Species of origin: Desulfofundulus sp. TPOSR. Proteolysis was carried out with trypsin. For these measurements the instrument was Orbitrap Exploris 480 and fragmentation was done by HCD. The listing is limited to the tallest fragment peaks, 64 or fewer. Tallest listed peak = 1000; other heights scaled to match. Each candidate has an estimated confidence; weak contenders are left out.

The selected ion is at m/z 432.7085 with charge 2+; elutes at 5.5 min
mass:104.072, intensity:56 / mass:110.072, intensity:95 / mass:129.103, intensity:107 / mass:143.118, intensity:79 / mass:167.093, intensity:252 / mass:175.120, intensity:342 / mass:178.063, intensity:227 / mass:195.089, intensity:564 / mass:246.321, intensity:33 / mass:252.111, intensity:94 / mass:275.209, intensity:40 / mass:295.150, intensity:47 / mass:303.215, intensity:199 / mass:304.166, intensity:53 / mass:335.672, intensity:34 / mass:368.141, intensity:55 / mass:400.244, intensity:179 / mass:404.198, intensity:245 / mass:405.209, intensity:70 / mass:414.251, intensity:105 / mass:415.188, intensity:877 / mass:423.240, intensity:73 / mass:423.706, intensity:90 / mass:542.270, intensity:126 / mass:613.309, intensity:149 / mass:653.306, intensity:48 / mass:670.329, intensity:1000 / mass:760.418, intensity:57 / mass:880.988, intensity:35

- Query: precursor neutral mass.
  A neutral mass of 863.402 Da follows from (m/z − 1.00728) × 2.

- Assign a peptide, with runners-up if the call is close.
  GHGAHTER
Posterior probability: 0.99

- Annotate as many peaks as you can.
  y1 +R: 175.120
y2 +E: 304.166
y3 +T: 405.209
y4 +H: 542.270
y5 +A: 613.309
y6 +G: 670.329
y6^2+: 335.672
y7^2+ +H: 404.198
b2 +GH: 195.089
b3 +G: 252.111
y6-17: 653.306
a2: 167.093
p-18^2+: 423.706
Imm-H: 110.072

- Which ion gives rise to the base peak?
  The peak at m/z 670.329 belongs to y6, i.e. the last 6 residues (GAHTER), charge 1+.

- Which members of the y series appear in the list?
  y1, y2, y3, y4, y5, y6 and y7.

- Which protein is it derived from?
  Small ribosomal subunit protein uS19 (rpsS, A0A6N7INK8, Desulfofundulus thermobenzoicus), residues 82 to 89; the same sequence is also encoded elsewhere (other genes: 1).

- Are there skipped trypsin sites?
  Zero missed sites.